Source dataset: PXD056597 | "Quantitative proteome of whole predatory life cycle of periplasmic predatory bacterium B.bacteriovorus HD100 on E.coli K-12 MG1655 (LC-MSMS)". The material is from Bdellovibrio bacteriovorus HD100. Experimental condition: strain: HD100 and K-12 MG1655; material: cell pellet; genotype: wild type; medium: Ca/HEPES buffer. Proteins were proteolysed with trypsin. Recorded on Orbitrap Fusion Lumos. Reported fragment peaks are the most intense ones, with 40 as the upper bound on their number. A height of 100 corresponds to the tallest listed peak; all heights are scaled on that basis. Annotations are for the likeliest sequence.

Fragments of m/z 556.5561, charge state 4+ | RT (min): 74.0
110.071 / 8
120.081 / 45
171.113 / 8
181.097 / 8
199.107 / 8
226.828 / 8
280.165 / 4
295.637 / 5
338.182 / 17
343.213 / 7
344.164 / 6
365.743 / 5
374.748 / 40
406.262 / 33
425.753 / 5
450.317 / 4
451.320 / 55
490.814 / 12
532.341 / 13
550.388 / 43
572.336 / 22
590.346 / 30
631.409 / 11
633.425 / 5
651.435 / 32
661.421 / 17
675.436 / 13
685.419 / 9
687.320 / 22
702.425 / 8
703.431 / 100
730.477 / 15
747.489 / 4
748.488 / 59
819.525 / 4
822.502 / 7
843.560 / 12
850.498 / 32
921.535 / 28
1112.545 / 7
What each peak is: 110.071 = H immonium, 295.637 = y4(2+), 338.182 = y2, 344.164 = y5(2+), 490.814 = b6(2+), 532.341 = b2, 631.409 = b3, 687.320 = y5, 730.477 = b4, 843.560 = b5, 1112.545 = y9
Candidate peptides:
- [TMTpro]-LNVVLHMPQSIPHDYR | 99%
Error: -0.1 ppm
Backbone bonds with an ion: 9 of 15
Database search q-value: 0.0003
Source protein: Putative stress-induced protein OsmC (Bd0298, Q6MR03)
Protein positions: 90-105
Organism: Bdellovibrio bacteriovorus
Probably mixed in: [TMTpro]-TPSLFAPTVK[TMTpro], charge 3, m/z 557.01; its peaks: 451.320 = y1, 550.388 = y2, 590.346 = b3, 651.435 = y3, 703.431 = b4, 748.488 = y4, 819.525 = y5, 850.498 = b5, 921.535 = b6